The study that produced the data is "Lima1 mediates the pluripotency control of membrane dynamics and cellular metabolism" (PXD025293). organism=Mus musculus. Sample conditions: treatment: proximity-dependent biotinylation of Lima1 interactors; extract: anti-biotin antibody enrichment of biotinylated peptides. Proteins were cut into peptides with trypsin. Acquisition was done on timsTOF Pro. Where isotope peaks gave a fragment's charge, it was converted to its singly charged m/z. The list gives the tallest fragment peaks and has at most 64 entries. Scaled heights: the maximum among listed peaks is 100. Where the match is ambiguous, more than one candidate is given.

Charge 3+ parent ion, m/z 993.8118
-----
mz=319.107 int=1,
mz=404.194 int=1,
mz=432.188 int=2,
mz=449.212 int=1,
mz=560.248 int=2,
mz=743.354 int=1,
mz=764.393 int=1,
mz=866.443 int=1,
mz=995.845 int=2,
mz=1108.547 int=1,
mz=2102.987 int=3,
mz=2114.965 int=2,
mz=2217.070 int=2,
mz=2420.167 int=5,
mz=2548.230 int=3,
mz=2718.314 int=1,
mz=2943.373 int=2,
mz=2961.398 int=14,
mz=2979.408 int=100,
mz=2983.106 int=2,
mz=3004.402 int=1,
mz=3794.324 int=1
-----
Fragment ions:
764.393  y6
743.354  y15 2+
2102.987  y20
1108.547  y21 2+ +L
2420.167  y23 +GF
2548.230  y24 +Q
2718.314  y26 +GL
319.107  b3 +C(+57.02)TG
432.188  b4 +L
560.248  b5 +Q
2114.965  b21
404.194  a4
2979.408  precursor
Candidates, best first:
- C(+57.02)TGLQGFLVFHSFGGGTGSGFTSLLM(+15.99)ER, 90%
Modified residues: carbamidomethylation on C1 and oxidation on M26; Formula: C132H199N35O40S2; Calculated mass: 2978.4055 Da; Error: +2.7 ppm; Explained intensity: 83%; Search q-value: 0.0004; Residues whose order the peaks leave open: C1-T2, G6-F7, V9-F13, G14-F21, S23-R28